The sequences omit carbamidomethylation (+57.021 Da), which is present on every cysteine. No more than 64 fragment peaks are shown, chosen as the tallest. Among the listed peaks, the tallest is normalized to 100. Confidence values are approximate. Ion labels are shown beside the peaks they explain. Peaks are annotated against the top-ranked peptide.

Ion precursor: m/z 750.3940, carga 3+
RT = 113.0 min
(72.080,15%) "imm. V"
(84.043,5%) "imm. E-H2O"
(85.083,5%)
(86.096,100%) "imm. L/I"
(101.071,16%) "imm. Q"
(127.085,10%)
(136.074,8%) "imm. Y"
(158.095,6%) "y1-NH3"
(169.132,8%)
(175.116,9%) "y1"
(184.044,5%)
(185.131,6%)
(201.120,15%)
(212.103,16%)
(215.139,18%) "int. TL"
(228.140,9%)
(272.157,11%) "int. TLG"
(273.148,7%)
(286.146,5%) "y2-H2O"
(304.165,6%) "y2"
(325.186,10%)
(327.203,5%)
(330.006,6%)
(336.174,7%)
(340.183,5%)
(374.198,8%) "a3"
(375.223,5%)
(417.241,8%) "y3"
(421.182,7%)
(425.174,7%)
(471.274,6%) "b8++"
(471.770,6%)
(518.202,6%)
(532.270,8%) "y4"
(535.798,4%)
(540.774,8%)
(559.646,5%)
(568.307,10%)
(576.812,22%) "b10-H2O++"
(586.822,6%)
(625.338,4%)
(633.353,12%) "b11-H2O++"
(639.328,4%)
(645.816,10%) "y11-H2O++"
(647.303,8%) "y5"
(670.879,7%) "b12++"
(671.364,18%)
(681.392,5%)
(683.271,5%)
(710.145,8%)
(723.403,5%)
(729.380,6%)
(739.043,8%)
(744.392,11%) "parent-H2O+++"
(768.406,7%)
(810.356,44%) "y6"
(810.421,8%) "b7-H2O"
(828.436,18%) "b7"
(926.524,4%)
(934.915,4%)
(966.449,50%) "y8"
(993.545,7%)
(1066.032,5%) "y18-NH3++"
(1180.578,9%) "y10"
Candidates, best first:
* TK[Carbamyl]EVVDLLQTLGVYDDIER: 75%
* [Carbamyl]-TKEVVDLLQTLGVYDDIER: 15%
The site of the modification is ambiguous.
Source protein: Large ribosomal subunit protein uL4 (rpl4LP, I3R7Q8)
Organism: Haloferax mediterranei
Measured neutral mass: 2248.160 Da

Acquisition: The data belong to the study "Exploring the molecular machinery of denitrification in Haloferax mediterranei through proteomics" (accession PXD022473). Species: Haloferax mediterranei ATCC 33500. Sample details: strain: R-4 (ATCC 33500); material: membrane fraction (detergent micelles); genotype: wild type; treatment: anaerobic with 50 mM nitrate (denitrifying); time: 6 days anaerobic incubation; medium: 20% salt water with 0.5% yeast extract; extract: Triton X-100 solubilised membrane proteins; method: reversed-phase peptide LC, positive ESI QTOF, Auto MS/MS. Protease: trypsin. Fragmentation by CID.